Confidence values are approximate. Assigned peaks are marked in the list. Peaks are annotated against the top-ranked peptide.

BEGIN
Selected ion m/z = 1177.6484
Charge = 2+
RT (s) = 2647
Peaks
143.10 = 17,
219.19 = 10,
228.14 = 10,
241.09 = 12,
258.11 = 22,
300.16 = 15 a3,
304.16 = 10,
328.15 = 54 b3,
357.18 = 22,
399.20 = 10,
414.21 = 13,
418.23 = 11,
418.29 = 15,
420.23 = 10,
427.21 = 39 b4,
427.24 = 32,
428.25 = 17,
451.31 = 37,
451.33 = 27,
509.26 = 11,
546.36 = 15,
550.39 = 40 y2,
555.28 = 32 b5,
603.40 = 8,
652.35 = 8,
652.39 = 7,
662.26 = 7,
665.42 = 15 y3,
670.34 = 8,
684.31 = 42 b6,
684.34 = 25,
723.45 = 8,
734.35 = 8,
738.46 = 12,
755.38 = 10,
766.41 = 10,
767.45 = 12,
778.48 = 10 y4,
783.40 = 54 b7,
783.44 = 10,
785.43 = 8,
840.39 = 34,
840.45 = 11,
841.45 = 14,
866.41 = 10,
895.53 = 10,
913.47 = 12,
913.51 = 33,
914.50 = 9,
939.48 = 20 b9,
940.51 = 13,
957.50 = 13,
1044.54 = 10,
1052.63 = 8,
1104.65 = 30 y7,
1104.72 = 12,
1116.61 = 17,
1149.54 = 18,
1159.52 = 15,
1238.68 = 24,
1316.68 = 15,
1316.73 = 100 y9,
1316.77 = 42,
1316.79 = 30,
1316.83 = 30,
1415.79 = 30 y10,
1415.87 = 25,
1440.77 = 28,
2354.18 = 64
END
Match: (ac)-ADVVQEVGVVPDPTQIDVK(itraq8) [99%]
PTMs: acetylation on the N-terminus and an iTRAQ 8-plex tag on K19; Formula: C97[13C]7H172N25[15N]O35; Error: +5.9 ppm; Explained intensity: 34%; Bond coverage: 11 of 18; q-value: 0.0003; Protein match: Small ribosomal subunit protein uS7 domain-containing protein (Ahy_A02g005859, A0A445E7W3); Protein's organism: Arachis hypogaea

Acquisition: Source species: Arachis hypogaea. Experimental condition: run type: fraction series; material: shell; extract: high-pH reversed-phase peptide fraction; itraq channels: mixed treatment conditions. enzyme=trypsin. These spectra were measured on TripleTOF 5600.